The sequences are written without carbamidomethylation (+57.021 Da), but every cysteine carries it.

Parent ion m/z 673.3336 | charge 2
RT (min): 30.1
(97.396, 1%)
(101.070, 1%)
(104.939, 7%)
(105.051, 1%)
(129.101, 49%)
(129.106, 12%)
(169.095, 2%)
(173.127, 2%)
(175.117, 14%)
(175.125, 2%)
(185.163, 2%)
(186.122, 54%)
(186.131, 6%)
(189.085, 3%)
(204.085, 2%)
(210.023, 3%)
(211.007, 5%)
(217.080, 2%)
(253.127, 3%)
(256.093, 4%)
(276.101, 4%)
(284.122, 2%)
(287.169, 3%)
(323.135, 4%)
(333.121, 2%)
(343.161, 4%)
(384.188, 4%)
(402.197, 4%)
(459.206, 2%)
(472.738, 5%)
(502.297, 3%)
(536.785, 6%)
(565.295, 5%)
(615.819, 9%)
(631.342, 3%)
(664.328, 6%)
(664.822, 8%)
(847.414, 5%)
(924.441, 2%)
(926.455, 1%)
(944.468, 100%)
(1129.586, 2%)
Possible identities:
1. DTGKPSEELVDR (99%)
Chemical formula: C55H92N16O23
Theoretical neutral mass: 1344.6521 Da
Intensity explained: 68%
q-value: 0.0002
Protein: Uncharacterized protein (PLOB_00025053, A0ABN8MTB0)
Order not shown by the fragments: S6-E7, L9-D11
Fragment annotation:
ion	m/z
y1	175.117
int GK	186.122
a2	189.085
b2	217.080
b3-H2O	256.093
int TGK	287.169
b4-H2O	384.188
b4	402.197
int SEEL	459.206
y8++	472.738
y4	502.297
y9++	536.785
y10++	565.295
y11++	615.819
y5	631.342
prec-H2O++	664.328
prec-NH3++	664.822
y7	847.414
y8-H2O	926.455
y8	944.468
y10	1129.586

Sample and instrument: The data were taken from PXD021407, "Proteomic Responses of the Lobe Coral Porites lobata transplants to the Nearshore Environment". Sample from Porites lobata. Proteolysis was carried out with trypsin. Instrument and fragmentation method: Q Exactive, HCD.